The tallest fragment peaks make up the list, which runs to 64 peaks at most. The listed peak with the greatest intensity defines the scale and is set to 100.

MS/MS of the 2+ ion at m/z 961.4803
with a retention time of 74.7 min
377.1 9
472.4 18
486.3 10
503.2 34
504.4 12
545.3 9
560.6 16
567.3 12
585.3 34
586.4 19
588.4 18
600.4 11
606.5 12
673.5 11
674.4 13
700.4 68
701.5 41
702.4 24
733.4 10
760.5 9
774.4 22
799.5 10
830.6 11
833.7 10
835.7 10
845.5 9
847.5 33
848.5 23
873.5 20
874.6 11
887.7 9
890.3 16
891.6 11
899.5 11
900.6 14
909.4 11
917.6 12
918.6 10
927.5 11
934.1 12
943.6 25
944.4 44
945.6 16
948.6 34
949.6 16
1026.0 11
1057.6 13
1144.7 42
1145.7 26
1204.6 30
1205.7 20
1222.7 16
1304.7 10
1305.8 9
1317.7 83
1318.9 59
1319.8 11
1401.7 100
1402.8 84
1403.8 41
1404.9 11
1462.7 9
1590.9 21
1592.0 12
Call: FSGAGTPC(cam)PVTFPTEVVR, probability 90%
PTMs: carbamidomethylation on C8
Elemental formula: C86H132N22O26S
Mass error: +2.9 ppm
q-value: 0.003
Protein: Lipoprotein (MXAN_5739, Q1D0E7)
Observed mass: 1920.946 Da
Peptide ends: one end was not made by the enzyme
Order not fixed by the main ion series: F1-T6, P9-V10, P13-R18
Annotation: 503.2 = b6-H2O, 504.4 = b6-H2O isotope, 585.3 = y5-H2O, 700.4 = y6, 847.5 = y7, 848.5 = y7 isotope, 948.6 = y8, 949.6 = y8 isotope, 1144.7 = y10, 1145.7 = y10 isotope, 1204.6 = b12-H2O, 1205.7 = b12-H2O isotope, 1222.7 = b12, 1304.7 = y11, 1305.8 = y11 isotope, 1401.7 = y12, 1402.8 = y12 isotope

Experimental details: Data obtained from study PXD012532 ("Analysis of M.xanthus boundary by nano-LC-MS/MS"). Sampled organism(s): Myxococcus xanthus DK 1622. Recorded for this sample: strain: DK1622; material: colony cells from interaction zone; medium: CTT agar (1.5%); pairing: wild type with wild type (non-boundary); genotype: wild type. Protease used: trypsin. Recorded with CID fragmentation (instrument: LTQ Orbitrap Velos). Expect fragment mass errors of up to 0.5 m/z.